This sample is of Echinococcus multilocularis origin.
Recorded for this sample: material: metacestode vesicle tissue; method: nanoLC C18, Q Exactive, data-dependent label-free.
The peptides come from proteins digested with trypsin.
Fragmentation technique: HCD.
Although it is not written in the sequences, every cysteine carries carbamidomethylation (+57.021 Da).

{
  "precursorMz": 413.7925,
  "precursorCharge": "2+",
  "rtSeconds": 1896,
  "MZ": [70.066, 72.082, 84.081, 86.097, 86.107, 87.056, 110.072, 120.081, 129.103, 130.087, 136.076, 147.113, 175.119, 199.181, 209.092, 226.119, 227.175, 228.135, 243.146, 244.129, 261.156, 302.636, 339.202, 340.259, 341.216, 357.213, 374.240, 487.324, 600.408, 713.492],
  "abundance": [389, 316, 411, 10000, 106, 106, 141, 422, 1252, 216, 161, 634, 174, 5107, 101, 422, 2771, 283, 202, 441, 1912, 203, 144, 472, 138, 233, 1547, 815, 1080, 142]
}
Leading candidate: LLIILNK, 99%
Molecular formula: C40H75N9O9; Monoisotopic mass: 825.5688 Da; Precursor error: +2.0 ppm; Backbone bonds with an ion: 6 of 6; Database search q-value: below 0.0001; Neutral mass: 825.570 Da
What each peak is:
ion	m/z
imm. K-NH3	84.081
imm. L/I	86.097
imm. N	87.056
y1-H2O	129.103
y1-NH3	130.087
y1	147.113
a2	199.181
b2	227.175
internal LN	228.135
y2-H2O	243.146
y2-NH3	244.129
y2	261.156
b3	340.259
internal ILN	341.216
y3-NH3	357.213
y3	374.240
y4	487.324
y5	600.408
y6	713.492